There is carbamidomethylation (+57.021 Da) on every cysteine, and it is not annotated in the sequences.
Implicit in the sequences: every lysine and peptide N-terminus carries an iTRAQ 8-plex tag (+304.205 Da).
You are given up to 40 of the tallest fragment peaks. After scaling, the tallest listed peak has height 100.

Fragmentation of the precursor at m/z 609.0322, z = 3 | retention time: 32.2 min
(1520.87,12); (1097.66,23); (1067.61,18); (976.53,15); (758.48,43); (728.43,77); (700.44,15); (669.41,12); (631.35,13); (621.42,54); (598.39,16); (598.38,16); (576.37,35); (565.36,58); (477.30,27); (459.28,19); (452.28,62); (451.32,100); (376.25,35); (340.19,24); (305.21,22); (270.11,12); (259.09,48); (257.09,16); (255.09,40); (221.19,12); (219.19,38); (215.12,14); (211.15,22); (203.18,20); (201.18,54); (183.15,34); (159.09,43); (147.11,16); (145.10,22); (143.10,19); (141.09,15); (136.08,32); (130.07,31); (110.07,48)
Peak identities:
451.32 → y1
621.42 → y3
758.48 → y4
1097.66 → y7
452.28 → b1
565.36 → b2
728.43 → b3
1067.61 → b6
631.35 → b8(2+)
700.44 → a3
183.15 → internal PL-CO
211.15 → internal PL
340.19 → internal PLE
110.07 → immonium H
136.08 → immonium Y
305.21 → intact tag
Best hit: FLYPLEHGIK
Est. probability: 99%
Mods: only the fixed ones | Calculated mass: 1824.0759 Da | Intensity explained: 52% | Stretches of unproven order: P4-E6

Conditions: Source species: Arachis hypogaea. The sample: run type: fraction series; material: shell; extract: high-pH reversed-phase peptide fraction; itraq channels: mixed treatment conditions. Cleaved with trypsin. The data come from TripleTOF 5600.